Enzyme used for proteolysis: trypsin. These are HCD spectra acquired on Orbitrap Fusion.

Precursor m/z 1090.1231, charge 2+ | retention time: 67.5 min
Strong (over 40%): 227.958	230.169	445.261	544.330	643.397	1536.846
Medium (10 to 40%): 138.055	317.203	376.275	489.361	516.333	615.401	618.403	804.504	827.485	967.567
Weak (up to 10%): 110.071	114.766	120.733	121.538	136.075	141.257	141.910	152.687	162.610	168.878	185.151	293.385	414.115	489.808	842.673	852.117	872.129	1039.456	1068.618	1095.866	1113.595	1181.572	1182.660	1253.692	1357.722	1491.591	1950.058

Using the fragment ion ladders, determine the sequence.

Precursor neutral mass is 2178.232 Da (m/z 1090.1231, charge state 2+).

y ions read from the C-terminal end; the starting point is water plus a proton (19.018):
y1 376.275: +357.257 = K(+229.16)
y2 489.361: +113.086 = L/I
y3 618.403: +129.042 = E
y5 804.504: +186.101 = a mass that would fit S + V
y6 967.567: +163.063 = Y
y7 1068.618: +101.051 = T
y8 1182.660: +114.042 = N
y9 1253.692: +71.032 = A
y? 1536.846: +283.154 = an unassigned stretch
Delta mass, final y ion to intact peptide (MH+): 642.39 = an unassigned stretch

b ladder from the N-terminus, baseline proton = 1.007:
b1 317.203: +316.196 = S with the terminal +229.16
b2 445.261: +128.058 = Q
b3 544.330: +99.069 = V
b4 643.397: +99.067 = V
b6 827.485: +184.088 = a mass that would fit P + S

Across the two ladders, b 827.485 to the complement of y 1253.692: 99.07 = V

These singly charged ions give only part of the sequence: (tmt)-SQVV[184.088 Da]VANTY[186.101 Da]ELK(tmt). Read L as L or I.

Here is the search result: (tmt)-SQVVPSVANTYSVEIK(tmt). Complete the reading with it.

PS accounts for the 184.088 gap (calc. 184.085).
SV accounts for the 186.101 gap (calc. 186.100).
Total: 2178.230 Da calculated, 2178.232 Da from the precursor.

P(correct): 0.99
Labelled peaks:
544.330  b3
643.397  b4
445.261  b2
230.169  tag ion
1536.846  y12
376.275  y1
516.333  a3
489.361  y2
618.403  y3
804.504  y5
827.485  b6
967.567  y6
615.401  a4
317.203  b1
1068.618  y7
1253.692  y9
1182.660  y8
136.075  immonium Y
1357.722  b11-H2O